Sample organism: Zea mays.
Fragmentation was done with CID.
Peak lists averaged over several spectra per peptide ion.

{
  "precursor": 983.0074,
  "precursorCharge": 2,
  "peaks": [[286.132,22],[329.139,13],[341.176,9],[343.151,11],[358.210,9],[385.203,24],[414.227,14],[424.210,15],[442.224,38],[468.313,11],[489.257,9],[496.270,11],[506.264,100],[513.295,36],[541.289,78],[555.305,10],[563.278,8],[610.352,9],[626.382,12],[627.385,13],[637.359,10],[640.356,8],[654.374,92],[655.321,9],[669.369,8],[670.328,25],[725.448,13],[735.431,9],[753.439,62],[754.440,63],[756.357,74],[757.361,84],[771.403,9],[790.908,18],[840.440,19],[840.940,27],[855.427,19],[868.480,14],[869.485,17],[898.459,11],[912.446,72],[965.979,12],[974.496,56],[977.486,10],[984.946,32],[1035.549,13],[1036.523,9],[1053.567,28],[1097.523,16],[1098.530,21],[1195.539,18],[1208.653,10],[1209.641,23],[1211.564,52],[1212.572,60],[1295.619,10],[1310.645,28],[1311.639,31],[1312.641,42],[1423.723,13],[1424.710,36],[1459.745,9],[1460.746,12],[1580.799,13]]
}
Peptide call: GLDVGVLVN(+0.98)NAGVSYPYAR, 95%
Mods: deamidation on N9
Intensity explained: 70%
Stretches of unproven order: G1-D3, N10-A11, S14-Y15, P16-R19
Ion assignments: 286.132 = b3; 329.139 = int(VN(+0.98)N); 385.203 = b4; 414.227 = a5; 424.210 = b5-H2O; 442.224 = b5; 489.257 = y4-NH3; 506.264 = y4; 513.295 = a6; 541.289 = b6; 626.382 = a7; 654.374 = b7; 725.448 = a8; 735.431 = b8-H2O; 753.439 = b8; 756.357 = y6; 790.908 = y15++; 840.440 = y16++; 840.940 = y16++ isotope; 855.427 = y7; 868.480 = b9; 912.446 = y8; 974.496 = parent-NH3++; 1035.549 = b11-H2O; 1036.523 = b11-NH3; 1053.567 = b11; 1097.523 = y10; 1098.530 = y10 isotope; 1195.539 = y11-NH3; 1209.641 = b13; 1212.572 = y11; 1311.639 = y12; 1312.641 = y12 isotope; 1424.710 = y13; 1459.745 = b15; 1460.746 = b15 isotope; 1580.799 = y15